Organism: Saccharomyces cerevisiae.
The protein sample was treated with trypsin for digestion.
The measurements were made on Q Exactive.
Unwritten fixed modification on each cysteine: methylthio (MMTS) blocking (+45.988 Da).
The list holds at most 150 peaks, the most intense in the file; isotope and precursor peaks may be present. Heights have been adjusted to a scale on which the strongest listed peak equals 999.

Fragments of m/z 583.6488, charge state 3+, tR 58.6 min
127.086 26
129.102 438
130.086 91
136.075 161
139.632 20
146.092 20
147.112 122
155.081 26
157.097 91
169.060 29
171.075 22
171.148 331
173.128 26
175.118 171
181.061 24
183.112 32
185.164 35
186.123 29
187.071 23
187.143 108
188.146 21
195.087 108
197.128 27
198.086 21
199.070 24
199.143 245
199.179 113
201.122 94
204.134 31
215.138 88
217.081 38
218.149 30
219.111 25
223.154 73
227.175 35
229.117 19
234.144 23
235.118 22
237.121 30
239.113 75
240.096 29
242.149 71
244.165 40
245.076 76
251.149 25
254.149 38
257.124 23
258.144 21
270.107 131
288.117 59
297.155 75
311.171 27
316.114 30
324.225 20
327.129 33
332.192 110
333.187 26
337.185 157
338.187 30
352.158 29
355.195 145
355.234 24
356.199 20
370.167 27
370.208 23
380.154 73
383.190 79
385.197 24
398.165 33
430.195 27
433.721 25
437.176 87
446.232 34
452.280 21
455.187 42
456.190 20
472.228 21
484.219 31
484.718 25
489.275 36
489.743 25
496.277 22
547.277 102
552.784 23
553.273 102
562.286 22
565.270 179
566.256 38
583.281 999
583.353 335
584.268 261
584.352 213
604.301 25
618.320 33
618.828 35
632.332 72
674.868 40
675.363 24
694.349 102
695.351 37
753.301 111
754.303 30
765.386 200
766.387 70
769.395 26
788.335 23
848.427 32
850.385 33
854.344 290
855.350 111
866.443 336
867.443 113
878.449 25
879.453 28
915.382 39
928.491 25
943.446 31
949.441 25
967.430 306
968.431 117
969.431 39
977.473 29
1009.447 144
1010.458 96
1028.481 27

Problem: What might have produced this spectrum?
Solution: EGTILIQQPHGAAQASK
Est. probability: 99%

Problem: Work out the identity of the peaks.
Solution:
147.112: y1
234.144: y2
632.332: y7
769.395: y8
385.197: y8(2+)
866.443: y9
433.721: y9(2+)
618.320: y12(2+)
674.868: y13(2+)
187.071: b2
288.117: b3
129.102: y1-H2O
130.086: y1-NH3
848.427: y9-H2O
977.473: y10-NH3
552.784: y11-H2O(2+)
553.273: y11-NH3(2+)
169.060: b2-H2O
270.107: b3-H2O
383.190: b4-H2O
496.277: b5-H2O
867.443: y9 13C

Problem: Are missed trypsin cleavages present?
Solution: None were missed.

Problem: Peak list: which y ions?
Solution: y1, y2, y7, y8, y9, y12 and y13.